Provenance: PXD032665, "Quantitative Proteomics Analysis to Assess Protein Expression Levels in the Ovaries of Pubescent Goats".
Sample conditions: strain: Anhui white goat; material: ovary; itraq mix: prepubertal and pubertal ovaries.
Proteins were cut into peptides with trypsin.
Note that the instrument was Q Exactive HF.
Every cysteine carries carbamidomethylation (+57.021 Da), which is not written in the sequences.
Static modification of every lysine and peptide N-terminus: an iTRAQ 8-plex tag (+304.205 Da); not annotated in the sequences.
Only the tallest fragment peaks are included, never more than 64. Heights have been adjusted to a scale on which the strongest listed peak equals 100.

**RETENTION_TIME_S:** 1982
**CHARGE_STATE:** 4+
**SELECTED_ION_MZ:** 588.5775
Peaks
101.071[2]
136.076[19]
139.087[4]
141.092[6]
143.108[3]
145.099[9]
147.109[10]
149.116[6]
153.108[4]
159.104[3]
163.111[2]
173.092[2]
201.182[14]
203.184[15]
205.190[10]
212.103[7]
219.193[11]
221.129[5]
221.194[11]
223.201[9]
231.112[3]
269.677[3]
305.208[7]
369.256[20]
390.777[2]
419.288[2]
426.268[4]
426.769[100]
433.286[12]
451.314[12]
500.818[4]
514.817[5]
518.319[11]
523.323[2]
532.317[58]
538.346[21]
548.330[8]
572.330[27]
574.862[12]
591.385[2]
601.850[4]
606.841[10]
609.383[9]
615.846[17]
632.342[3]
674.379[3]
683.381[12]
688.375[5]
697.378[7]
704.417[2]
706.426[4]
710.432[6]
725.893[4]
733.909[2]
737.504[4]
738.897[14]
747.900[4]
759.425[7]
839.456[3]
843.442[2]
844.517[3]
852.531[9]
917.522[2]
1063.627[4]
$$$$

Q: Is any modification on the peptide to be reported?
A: Modifications to report: none.

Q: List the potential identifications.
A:
1. KQYDSYTFTASK [0.99]

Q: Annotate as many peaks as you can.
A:
imm(Q)	101.071
imm(Y)	136.076
y2++	269.677
tag ion	305.208
b1++	369.256
b2++	433.286
y1+	451.314
b3++	514.817
y2+	538.346
b4++	572.330
b5-H2O++	606.841
y3+	609.383
b5++	615.846
b6-H2O++	688.375
b6++	697.378
y4+	710.432
b1+	737.504
b7-H2O++	738.897
b7++	747.900

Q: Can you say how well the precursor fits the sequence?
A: The computed m/z is 588.5807; the error is therefore -5.4 ppm.

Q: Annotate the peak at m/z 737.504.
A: It is b1+ at m/z 737.504: the first residue (K), charge 1+.

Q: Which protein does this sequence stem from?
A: Transmembrane emp24 domain-containing protein 7 (A0A8C2P2Q4), residues 191 to 202; the same sequence is also encoded elsewhere (other genes: 2).